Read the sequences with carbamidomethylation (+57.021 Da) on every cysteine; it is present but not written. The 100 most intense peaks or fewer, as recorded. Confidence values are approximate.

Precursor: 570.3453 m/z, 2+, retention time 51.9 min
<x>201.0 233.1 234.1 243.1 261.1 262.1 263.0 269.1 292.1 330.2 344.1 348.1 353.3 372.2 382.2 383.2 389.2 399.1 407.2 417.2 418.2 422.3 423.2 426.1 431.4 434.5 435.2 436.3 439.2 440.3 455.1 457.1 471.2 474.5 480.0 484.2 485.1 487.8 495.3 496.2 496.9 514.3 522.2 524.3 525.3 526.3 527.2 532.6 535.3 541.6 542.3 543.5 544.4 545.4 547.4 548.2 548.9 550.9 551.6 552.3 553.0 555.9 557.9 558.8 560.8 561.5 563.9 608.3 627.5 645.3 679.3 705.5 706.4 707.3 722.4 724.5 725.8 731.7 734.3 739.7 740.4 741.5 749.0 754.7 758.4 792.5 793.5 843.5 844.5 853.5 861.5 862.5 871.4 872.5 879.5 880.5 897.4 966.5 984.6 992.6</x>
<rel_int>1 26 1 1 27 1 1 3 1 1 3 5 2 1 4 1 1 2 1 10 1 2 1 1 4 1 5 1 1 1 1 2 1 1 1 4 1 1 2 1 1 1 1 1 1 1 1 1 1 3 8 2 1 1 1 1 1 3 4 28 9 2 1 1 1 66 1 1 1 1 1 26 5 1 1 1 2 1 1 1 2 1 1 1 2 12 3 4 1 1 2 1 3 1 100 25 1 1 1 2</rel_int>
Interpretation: FLSSPLLILH
Estimated probability: 99%
Formula: C56H90N12O13
Calculated monoisotopic mass: 1138.6750 Da
Intensity explained: 73%
Cleavages seen: 5 of 9
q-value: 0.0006
Observed mass: 1138.676 Da
Stretches of unproven order: F1-L2, P5-L7, L9-H10
Annotation:
mz,ion
233.1,a2+
261.1,b2+
269.1,y2+
348.1,b3+
382.2,y3+
383.2,y3+ isotope
417.2,b4-H2O+
418.2,b4-H2O+ isotope
431.4,y8-H2O++
435.2,b4+
436.3,b4+ isotope
561.5,p-H2O++
705.5,y6+
706.4,y6+ isotope
740.4,b7-H2O+
741.5,b7-H2O+ isotope
758.4,b7+
792.5,y7+
793.5,y7+ isotope
843.5,a8+
871.4,b8+
872.5,b8+ isotope
879.5,y8+
880.5,y8+ isotope

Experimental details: Sample conditions: run type: standard; material: synthetic tryptic peptide pool. Instrument: Orbitrap Fusion ETD, CID. Fragment m/z values are accurate only to about 0.5. These are synthetic peptides, not a digest.